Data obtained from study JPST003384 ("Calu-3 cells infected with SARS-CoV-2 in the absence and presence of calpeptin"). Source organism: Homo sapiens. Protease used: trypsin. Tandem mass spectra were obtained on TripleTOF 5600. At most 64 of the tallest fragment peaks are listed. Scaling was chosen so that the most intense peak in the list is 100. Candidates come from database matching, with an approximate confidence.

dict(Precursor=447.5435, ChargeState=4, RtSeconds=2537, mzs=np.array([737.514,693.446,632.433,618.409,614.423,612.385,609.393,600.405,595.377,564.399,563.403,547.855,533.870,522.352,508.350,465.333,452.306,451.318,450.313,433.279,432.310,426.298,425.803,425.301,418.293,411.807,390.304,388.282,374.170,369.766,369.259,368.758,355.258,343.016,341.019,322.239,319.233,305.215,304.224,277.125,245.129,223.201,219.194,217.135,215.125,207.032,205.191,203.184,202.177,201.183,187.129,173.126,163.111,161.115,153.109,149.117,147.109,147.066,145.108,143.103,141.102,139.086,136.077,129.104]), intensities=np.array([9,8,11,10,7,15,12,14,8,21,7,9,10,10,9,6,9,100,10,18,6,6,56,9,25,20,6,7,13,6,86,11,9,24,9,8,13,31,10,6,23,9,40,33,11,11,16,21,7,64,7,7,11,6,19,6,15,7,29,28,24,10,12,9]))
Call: (itraq8)-K(itraq8)LPFEIK(itraq8) (high)
Modifications: an iTRAQ 8-plex tag on the N-terminus, an iTRAQ 8-plex tag on K1 and an iTRAQ 8-plex tag on K7 | Molecular formula: C64[13C]21H143N18[15N]3O19 | Theoretical neutral mass: 1786.1485 Da | Mass error: -2.0 ppm | Cleavages seen: 5 of 6 | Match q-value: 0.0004 | Protein: Aspartate--tRNA ligase, mitochondrial (DARS2, Q6PI48) | Protein's organism: Homo sapiens | Stretches of unproven order: P3-F4
Interpreted peaks:
451.318,y1
369.259,b1 2+
425.803,b2 2+
305.215,intact tag
564.399,y2
612.385,b5 2+
374.170,internal PFE
737.514,b1
693.446,y3